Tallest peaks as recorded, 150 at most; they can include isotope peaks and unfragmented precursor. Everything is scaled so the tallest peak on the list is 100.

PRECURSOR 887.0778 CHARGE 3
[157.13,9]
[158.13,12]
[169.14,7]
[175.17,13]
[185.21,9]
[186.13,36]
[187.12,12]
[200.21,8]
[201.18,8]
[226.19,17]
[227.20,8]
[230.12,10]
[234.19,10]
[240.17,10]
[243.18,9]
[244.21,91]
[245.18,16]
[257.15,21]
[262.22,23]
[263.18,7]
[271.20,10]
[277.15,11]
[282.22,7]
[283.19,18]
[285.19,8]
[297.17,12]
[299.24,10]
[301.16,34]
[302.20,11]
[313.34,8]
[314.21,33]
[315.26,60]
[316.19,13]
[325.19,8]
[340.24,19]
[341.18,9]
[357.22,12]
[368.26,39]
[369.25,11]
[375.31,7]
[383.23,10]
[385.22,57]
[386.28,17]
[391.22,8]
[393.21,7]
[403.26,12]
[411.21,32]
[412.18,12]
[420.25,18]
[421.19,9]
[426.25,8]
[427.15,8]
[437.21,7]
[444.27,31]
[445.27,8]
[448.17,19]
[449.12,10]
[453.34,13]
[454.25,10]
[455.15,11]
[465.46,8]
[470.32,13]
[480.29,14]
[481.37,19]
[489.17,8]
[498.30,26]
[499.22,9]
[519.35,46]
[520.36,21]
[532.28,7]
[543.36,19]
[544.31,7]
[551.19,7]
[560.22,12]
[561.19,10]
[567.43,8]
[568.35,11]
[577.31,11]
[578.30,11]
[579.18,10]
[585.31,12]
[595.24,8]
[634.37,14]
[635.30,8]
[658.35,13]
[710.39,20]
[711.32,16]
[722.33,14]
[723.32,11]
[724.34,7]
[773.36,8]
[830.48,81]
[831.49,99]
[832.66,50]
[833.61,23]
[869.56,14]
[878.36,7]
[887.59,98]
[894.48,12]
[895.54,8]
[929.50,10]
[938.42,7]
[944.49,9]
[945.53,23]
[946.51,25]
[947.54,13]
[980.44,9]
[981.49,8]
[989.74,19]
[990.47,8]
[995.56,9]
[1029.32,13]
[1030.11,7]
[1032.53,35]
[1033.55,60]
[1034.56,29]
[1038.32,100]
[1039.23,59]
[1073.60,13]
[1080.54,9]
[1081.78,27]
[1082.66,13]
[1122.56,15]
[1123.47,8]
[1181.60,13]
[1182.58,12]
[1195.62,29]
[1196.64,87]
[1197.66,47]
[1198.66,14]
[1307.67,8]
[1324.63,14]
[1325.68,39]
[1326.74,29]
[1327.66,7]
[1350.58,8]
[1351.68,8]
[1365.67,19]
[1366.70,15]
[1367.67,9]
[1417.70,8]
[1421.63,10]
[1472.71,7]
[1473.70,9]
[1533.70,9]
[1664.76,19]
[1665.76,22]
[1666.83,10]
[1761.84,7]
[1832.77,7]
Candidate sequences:
1) NAAGAISPPSEPSDAITC(triox)RDDVEAPK (confidence 0.75)
Neutral mass: 2658.212 Da
Peak assignments: 244.21 = y2, 315.26 = y3, 444.27 = y4, 543.36 = y5, 658.35 = y6, 773.36 = y7, 929.50 = y8, 465.46 = y8^2, 1080.54 = y9, 1181.60 = y10, 1664.76 = y15, 989.74 = y18^2, 1038.32 = y19^2, 1081.78 = y20^2, 186.13 = b2, 257.15 = b3, 314.21 = b4, 385.22 = b5, 498.30 = b6, 585.31 = b7, 995.56 = b11, 226.19 = y2-H2O, 426.25 = y4-H2O, 169.14 = b2-NH3, 240.17 = b3-NH3, 480.29 = b6-H2O, 567.43 = b7-H2O, 568.35 = b7-NH3, 357.22 = a5, 470.32 = a6, 158.13 = a2 or y3^2, 297.17 = b4-NH3 or y3-H2O, 1365.67 = y12 or b15, 386.28 = b5 iso1, 445.27 = y4 iso1, 499.22 = b6 iso1, 544.31 = y5 iso1, 1182.58 = y10 iso1, 1665.76 = y15 iso1

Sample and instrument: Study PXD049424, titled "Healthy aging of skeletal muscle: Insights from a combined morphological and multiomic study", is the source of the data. Derived from Homo sapiens. Experimental condition: material: skeletal muscle biopsy; clinical group: healthy (no neuromuscular disorder); extract: whole tissue protein lysate, tryptic digest. Digested with trypsin. How were the spectra acquired? On Orbitrap Fusion Lumos, using HCD. Fragment masses are of low resolution, good to about 0.5 m/z.